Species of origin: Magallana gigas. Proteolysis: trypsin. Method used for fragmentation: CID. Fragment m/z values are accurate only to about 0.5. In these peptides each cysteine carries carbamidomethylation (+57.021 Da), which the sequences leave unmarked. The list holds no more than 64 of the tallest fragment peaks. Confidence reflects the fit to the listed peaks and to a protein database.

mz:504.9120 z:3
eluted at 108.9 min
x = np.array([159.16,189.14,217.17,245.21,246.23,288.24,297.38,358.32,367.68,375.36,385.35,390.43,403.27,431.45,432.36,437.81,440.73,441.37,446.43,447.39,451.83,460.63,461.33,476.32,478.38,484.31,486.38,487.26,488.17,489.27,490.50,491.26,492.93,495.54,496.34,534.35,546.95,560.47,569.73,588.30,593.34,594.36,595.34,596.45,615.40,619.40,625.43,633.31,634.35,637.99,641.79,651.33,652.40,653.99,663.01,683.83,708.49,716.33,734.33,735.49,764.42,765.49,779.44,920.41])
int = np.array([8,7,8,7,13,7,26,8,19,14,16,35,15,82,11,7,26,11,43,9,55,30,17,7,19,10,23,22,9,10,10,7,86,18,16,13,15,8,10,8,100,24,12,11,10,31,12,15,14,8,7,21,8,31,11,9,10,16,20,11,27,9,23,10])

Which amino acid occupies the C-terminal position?
Lysine, K.

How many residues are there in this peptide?
Peptide length = 13 residues.

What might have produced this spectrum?
TSDVTETWFAEVK (0.99)

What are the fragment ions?
y2 = 246.23, y3 = 375.36, y4 = 446.43, y5 = 593.34, y5++ = 297.38, y6 = 779.44, y6++ = 390.43, y7++ = 440.73, y11++ = 663.01, b2 = 189.14, b4 = 403.27, b6 = 633.31, b7 = 734.33, b7++ = 367.68, b8 = 920.41, b8++ = 460.63, b9++ = 534.35, b10++ = 569.73, b12++ = 683.83, y11-H2O++ = 653.99, b8-H2O++ = 451.83, b11-H2O++ = 625.43, a5 = 476.32, immonium W = 159.16, y4 isotope = 447.39, y5 isotope = 594.36, b7 isotope = 735.49

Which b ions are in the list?
b2, b4, b6, b7, b8, b9, b10 and b12.

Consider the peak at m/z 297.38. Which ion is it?
The signal at m/z 297.38 corresponds to y5++, namely the last 5 residues (FAEVK), charge 2+.

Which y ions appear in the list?
y2, y3, y4, y5, y6, y7 and y11.